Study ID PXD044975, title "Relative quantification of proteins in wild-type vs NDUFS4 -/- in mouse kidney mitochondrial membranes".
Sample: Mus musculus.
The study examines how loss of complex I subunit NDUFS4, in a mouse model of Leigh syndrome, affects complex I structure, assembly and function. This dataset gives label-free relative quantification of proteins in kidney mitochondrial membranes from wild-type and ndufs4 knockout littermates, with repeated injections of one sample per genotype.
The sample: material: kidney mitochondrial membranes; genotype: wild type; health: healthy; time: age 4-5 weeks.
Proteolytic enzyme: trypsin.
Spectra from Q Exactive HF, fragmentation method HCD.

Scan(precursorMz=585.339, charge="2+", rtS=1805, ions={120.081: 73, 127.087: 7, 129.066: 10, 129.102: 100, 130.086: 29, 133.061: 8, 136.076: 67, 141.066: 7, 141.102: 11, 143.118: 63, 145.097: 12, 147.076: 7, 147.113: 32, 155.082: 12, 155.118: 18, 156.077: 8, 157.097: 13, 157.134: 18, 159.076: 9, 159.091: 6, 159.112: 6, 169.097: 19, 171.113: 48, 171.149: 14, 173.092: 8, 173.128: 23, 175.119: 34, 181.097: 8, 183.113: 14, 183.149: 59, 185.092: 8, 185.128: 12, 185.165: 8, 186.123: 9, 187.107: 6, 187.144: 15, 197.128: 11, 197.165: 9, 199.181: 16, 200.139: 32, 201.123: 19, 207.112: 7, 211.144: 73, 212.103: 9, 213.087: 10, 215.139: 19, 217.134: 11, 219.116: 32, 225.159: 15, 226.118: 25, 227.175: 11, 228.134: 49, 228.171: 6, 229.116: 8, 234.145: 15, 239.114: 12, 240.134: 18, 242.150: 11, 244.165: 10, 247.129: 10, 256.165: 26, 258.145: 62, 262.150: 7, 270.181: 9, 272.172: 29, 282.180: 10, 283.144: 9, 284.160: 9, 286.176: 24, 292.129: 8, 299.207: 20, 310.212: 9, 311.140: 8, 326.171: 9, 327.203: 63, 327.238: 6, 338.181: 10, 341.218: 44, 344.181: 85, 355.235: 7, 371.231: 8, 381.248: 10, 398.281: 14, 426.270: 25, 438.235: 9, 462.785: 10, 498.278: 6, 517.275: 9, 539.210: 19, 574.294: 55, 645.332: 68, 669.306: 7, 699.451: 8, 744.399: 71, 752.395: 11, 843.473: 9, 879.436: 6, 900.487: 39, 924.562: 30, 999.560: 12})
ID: AVVGVVAGGGRID
Match probability: 0.90
Could also be: nothing close
Mods: none
Chemical formula: C50H88N16O16
Theoretical neutral mass: 1168.6564 Da
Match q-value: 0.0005
Source protein: Large ribosomal subunit protein uL2 (Rpl8, P62918)
Location: 164-176
Taxon: Mus musculus
Precursor neutral mass: 1168.663 Da
Peptide ends: one end was not made by the enzyme
Fragment matches: {"143.12": "a(2)", "171.11": "b(2)", "228.13": "internal-VAG", "229.12": "y(2)-H2O", "247.13": "y(2)", "256.17": "internal-VVG", "270.18": "b(3)", "299.21": "a(4)", "327.20": "b(4)", "355.24": "internal-VVGV", "426.27": "b(5)", "517.28": "y(5)", "574.29": "y(6)", "645.33": "y(7)", "744.40": "y(8)", "843.47": "y(9)", "900.49": "y(10)", "999.56": "y(11)"}